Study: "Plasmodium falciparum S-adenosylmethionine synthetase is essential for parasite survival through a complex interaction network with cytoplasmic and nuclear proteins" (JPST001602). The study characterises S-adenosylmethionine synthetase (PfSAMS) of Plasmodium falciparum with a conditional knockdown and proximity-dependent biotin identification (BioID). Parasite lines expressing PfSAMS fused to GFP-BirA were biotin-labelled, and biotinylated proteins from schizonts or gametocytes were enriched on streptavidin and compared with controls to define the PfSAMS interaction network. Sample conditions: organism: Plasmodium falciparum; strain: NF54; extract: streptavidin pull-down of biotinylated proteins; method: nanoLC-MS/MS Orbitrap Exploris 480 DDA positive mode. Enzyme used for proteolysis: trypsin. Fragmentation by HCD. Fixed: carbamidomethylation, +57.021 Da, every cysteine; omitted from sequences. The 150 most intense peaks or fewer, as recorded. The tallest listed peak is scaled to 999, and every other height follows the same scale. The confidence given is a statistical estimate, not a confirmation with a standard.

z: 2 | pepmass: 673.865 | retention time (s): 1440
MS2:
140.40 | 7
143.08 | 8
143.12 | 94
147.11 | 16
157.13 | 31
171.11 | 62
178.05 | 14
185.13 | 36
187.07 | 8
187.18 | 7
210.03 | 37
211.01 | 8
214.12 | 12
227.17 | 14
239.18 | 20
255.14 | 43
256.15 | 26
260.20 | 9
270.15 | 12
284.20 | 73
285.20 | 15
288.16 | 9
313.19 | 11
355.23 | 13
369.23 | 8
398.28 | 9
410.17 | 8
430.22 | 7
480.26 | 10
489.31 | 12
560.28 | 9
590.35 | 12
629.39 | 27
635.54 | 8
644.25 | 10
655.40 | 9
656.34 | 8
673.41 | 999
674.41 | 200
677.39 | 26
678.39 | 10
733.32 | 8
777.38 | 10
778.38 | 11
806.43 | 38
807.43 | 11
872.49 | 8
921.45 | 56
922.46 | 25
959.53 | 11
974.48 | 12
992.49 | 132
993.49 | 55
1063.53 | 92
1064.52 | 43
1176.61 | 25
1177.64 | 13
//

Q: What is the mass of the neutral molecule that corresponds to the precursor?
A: 1345.715 Da, where the mass equals 2 times (m/z − 1.00728).

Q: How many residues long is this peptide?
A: The peptide has 13 residues.

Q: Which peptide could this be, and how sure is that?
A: GILAADESTQTIK (confidence 99%)

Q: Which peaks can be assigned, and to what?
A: {"143.08": "AA internal", "143.12": "a2", "147.11": "y1", "157.13": "LA-CO internal", "171.11": "b2", "185.13": "LA internal", "187.07": "AD internal", "227.17": "IL internal", "260.20": "y2", "284.20": "b3", "355.23": "b4", "489.31": "y4", "590.35": "y5", "677.39": "y6", "678.39": "y6 13C", "806.43": "y7", "921.45": "y8", "922.46": "y8 13C", "974.48": "y9-H2O", "992.49": "y9", "993.49": "y9 13C", "1063.53": "y10", "1176.61": "y11"}